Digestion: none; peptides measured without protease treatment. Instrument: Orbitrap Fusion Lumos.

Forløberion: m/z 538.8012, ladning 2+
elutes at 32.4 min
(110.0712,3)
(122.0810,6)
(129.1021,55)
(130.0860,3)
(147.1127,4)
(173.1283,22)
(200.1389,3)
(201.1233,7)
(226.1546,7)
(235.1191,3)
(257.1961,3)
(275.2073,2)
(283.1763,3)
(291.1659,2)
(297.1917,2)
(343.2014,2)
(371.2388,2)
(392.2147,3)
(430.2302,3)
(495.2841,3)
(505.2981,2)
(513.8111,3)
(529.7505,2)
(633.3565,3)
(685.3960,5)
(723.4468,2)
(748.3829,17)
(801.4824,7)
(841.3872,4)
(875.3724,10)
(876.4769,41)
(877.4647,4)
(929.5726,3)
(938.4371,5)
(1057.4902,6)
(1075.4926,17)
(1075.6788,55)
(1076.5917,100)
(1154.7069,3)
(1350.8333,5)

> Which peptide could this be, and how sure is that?
SLKDQITSGK - 99%

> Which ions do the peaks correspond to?
129.1021 (y1-H2O) | 130.0860 (y1-NH3) | 147.1127 (y1) | 173.1283 (a2) | 201.1233 (b2) | 291.1659 (y3) | 343.2014 (b6²⁺) | 392.2147 (y4) | 430.2302 (y8-NH3²⁺) | 495.2841 (y9²⁺) | 505.2981 (y5) | 633.3565 (y6) | 748.3829 (y7) | 876.4769 (y8) | 1076.5917 (p)

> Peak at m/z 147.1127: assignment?
The ion y1 gives the peak at m/z 147.1127; it corresponds to the last residue (K), charge 1+.

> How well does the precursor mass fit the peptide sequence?
From the calculated m/z, 538.8009, an error of +0.5 ppm follows.

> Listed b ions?
b2 and b6.

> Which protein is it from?
Serine/threonine-protein kinase Chk2 (CHEK2, O96017), residues 435 to 444.